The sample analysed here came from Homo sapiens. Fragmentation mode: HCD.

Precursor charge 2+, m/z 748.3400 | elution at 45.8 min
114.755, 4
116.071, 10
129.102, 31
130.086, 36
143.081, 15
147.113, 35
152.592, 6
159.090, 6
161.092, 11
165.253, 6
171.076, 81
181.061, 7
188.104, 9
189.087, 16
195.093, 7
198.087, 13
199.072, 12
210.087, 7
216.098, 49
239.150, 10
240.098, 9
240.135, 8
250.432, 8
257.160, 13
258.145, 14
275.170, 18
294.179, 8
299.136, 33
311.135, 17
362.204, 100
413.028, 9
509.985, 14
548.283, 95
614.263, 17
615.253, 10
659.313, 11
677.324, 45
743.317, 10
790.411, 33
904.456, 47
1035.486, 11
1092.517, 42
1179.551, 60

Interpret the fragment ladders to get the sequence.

A neutral mass of 1494.665 Da follows from the precursor at m/z 748.3400 with charge 2+.

The y ladder begins at 19.018 (water plus a proton) and is read from the C-terminus:
y1 147.113: +128.095 = K
y2 275.170: +128.057 = Q
y3 362.204: +87.034 = S
y4 548.283: +186.079 = W
y5 677.324: +129.041 = E
y6 790.411: +113.087 = L/I
y7 904.456: +114.045 = N
y8 1035.486: +131.030 = M
y9 1092.517: +57.031 = G
y10 1179.551: +87.034 = S
Last y ion to whole peptide (MH+): 316.12 = maybe C(+57.02) + R; order not shown

The steps fix <316.12>SGMNLEWSQK, where a mass stands for residues that they leave open. Each L may be isoleucine.

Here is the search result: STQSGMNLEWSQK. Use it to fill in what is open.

316.12: STQ, 316.138 by calculation
Calculated mass 1494.677 Da; observed 1494.665 Da.

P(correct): 0.90
Fragment annotation:
mz,ion
129.102,y1-H2O
130.086,y1-NH3
147.113,y1
159.090,W immonium
161.092,a2
171.076,b2-H2O
188.104,internal-QS-CO
189.087,b2
198.087,internal-QS-H2O
216.098,internal-QS
257.160,y2-H2O
258.145,y2-NH3
275.170,y2
299.136,b3-H2O
362.204,y3
548.283,y4
659.313,y5-H2O
677.324,y5
790.411,y6
904.456,y7
1035.486,y8
1092.517,y9
1179.551,y10